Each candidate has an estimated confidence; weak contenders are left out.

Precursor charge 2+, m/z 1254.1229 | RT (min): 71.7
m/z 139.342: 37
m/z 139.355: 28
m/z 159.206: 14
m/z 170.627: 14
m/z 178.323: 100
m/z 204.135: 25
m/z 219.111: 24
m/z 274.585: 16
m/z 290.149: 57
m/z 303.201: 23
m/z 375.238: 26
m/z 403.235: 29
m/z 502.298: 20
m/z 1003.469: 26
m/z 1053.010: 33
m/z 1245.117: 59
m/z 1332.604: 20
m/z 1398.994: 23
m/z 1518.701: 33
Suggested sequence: AFAIVGTSIEWEGERDTVNEVGK
ID confidence: probable
Not ruled out: none
Chemical formula: C110H171N29O38
Backbone bonds with an ion: 8 of 22
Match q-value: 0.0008
Peak labels:
y2	204.14
b2	219.11
b3	290.15
y3	303.20
a4	375.24
b4	403.24
b5	502.30
y18++	1003.47
y19++	1053.01
prec-H2O++	1245.12
y12	1332.60
y13	1518.70

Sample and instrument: Species in the dataset: Yarrowia lipolytica and Rhodotorula toruloides. Sample conditions: strain: IFO0880; material: cells; method: label-free data-dependent acquisition, Orbitrap Fusion Lumos. Proteolysis: trypsin. These are HCD spectra.